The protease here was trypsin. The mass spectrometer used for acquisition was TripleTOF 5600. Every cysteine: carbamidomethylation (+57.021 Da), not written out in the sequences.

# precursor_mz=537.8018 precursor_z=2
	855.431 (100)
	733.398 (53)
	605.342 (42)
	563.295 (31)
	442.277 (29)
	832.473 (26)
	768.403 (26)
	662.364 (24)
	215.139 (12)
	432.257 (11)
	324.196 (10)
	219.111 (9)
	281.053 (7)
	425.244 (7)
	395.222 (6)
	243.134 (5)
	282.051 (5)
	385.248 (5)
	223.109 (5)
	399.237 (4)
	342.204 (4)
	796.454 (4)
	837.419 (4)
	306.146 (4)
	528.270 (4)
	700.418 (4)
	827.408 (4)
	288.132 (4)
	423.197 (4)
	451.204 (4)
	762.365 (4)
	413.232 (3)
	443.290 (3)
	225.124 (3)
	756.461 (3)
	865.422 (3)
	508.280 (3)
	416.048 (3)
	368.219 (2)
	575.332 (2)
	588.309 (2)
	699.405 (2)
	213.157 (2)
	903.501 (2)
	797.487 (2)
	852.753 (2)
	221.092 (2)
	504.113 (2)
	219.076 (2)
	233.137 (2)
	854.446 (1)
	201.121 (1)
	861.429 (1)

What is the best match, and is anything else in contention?
ELVAVMSAVR
Confidence in the match: 0.99
Other candidates: nothing close

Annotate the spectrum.
a2 at 215.139, b2-H2O at 225.124, b2 at 243.134, b3-H2O at 324.196, b3 at 342.204, b4-H2O at 395.222, b4 at 413.232, y4 at 432.257, y5 at 563.295, y6 at 662.364, y7 at 733.398, y8 at 832.473

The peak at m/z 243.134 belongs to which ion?
Peak m/z 243.134 -> b2: the first 2 residues (EL), charge 1+.